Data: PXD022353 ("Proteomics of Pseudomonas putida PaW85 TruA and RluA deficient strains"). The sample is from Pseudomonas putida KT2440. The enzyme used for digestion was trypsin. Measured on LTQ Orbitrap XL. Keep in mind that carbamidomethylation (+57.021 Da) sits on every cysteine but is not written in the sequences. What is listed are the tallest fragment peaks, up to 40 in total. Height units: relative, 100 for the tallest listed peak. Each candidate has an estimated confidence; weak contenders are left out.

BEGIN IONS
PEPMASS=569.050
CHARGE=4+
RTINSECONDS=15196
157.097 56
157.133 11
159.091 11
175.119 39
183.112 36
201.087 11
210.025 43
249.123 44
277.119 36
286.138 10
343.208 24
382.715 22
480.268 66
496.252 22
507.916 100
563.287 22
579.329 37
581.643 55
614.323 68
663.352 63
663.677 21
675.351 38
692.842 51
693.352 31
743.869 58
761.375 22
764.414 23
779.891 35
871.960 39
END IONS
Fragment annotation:
| m/z | ion |
|---|---|
| 175.119 | y1 +R |
| 343.208 | y3 +AP |
| 480.268 | y4 +H |
| 579.329 | y5 +V |
| 764.414 | y7 +AN |
| 382.715 | y7²⁺ |
| 675.351 | y13²⁺ |
| 743.869 | y14²⁺ +H |
| 496.252 | y14³⁺ |
| 614.323 | y18³⁺ |
| 663.352 | y19³⁺ +F |
| 157.097 | b2 +GV |
| 286.138 | b3 +E |
| 249.123 | internal EF-CO |
| 277.119 | internal EF |
Putative peptide: GVEFVALAHGDDKAVANVHAPR
How sure: 90%
Modified residues: none | Chemical formula: C100H157N31O30 | Share of listed intensity explained: 55% | Backbone bonds with an ion: 10 of 21 | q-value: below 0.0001 | Protein's organism: Pseudomonas putida | Measured neutral mass: 2272.171 Da